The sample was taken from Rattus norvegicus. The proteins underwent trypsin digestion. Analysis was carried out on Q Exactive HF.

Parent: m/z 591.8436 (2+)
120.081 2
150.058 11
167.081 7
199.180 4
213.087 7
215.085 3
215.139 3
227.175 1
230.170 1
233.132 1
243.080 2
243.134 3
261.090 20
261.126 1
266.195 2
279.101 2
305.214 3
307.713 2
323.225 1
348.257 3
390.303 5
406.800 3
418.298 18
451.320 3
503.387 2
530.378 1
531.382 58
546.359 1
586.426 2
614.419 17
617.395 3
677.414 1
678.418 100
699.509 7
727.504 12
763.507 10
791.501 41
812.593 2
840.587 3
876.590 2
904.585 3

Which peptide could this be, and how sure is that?
[TMTpro]-LLM[Oxidation]LIEM 0.99

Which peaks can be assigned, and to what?
678.418	b3
531.382	b2
791.501	b4
261.090	y2-H2O
418.298	b1
614.419	b3-CH4SO
727.504	b4-CH4SO
150.058	y1
763.507	a4
390.303	a1
199.180	LI-CO internal
243.134	IE internal
215.139	IE-CO internal
840.587	b5-CH4SO
904.585	b5
305.214	tag ion
279.101	y2
876.590	a5
503.387	a2
261.126	LM[Oxidation] internal
227.175	LI internal
233.132	LM[Oxidation]-CO internal